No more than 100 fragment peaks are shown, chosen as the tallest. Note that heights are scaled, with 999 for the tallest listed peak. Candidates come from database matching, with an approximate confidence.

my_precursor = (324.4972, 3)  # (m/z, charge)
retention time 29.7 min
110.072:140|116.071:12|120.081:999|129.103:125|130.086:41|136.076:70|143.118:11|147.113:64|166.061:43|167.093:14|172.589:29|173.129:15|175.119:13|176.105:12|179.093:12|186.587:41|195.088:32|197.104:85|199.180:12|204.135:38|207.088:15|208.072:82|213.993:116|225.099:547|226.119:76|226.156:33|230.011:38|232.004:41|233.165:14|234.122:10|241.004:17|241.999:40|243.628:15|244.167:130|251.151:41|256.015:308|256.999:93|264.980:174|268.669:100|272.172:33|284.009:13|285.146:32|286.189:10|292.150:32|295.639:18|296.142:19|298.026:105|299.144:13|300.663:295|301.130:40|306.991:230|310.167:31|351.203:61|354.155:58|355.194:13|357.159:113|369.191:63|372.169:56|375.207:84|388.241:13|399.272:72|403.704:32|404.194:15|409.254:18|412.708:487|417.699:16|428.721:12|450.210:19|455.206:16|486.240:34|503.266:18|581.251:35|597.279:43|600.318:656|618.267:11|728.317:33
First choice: FSHPQMPK [very strong]
Chemical formula: C44H66N12O11S | Calculated monoisotopic mass: 970.4695 Da | Matched intensity: 66% | Protein: T-complex protein 1 subunit epsilon (CCT5, P48643) | Position in protein: 234-241 | Order not fixed by the main ion series: none
Fragment annotation:
147.113  y1+
244.167  y2+
375.207  y3+
503.266  y4+
600.318  y5+
300.663  y5++
369.191  y6++
412.708  y7++
372.169  b3+
186.587  b3++
597.279  b5+
299.144  b5++
728.317  b6+
129.103  y1-H2O+
130.086  y1-NH3+
226.156  y2-H2O+
486.240  y4-NH3+
292.150  y5-NH3++
403.704  y7-H2O++
404.194  y7-NH3++
354.155  b3-H2O+
197.104  int(SH-CO)
207.088  int(SH-H2O)
225.099  int(SH)
226.119  int(PQ)
357.159  int(PQM)
450.210  int(SHPQ)
110.072  imm(H)
120.081  imm(F)

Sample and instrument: Source organism: Homo sapiens. Fragmentation by HCD.